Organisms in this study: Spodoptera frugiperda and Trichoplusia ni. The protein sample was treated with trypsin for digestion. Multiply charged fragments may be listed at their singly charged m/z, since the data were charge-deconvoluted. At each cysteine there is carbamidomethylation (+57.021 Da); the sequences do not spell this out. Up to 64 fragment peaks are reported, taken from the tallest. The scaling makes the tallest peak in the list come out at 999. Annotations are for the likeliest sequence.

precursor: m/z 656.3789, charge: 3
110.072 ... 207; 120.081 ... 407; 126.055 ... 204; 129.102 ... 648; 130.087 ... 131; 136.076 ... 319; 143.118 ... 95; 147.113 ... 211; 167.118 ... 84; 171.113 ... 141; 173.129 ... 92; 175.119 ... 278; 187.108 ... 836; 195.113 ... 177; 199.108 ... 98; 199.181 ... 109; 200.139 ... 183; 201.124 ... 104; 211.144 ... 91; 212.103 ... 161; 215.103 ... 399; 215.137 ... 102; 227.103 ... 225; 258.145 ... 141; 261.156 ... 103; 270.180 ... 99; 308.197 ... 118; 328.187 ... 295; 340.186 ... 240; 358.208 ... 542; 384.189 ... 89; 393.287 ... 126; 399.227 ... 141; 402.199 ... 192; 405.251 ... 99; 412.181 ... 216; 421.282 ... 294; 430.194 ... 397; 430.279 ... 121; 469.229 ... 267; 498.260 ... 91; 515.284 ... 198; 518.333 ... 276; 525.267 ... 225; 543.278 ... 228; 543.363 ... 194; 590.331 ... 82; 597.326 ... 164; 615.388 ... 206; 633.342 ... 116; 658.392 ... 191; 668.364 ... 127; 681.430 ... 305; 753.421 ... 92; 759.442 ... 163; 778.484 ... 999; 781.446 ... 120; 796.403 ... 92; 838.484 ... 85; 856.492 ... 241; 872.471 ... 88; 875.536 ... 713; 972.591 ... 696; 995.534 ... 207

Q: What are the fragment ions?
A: 129.102 -> y1-H2O, 130.087 -> y1-NH3, 147.113 -> y1, 187.108 -> a2, 215.103 -> b2, 261.156 -> y2, 308.197 -> int. PPL, 328.187 -> b3, 340.186 -> int. PEI, 358.208 -> y3, 399.227 -> b4, 405.251 -> int. PPPL, 421.282 -> int. PPLI, 469.229 -> int. PEIE, 518.333 -> int. PPPLI, 615.388 -> int. PPPPLI, 681.430 -> y6, 753.421 -> b7, 778.484 -> y7, 875.536 -> y8, 972.591 -> y9, 995.534 -> b9

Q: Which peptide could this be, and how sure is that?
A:
#1 DVIAKPEIEPPPPLIPNK, probability 99%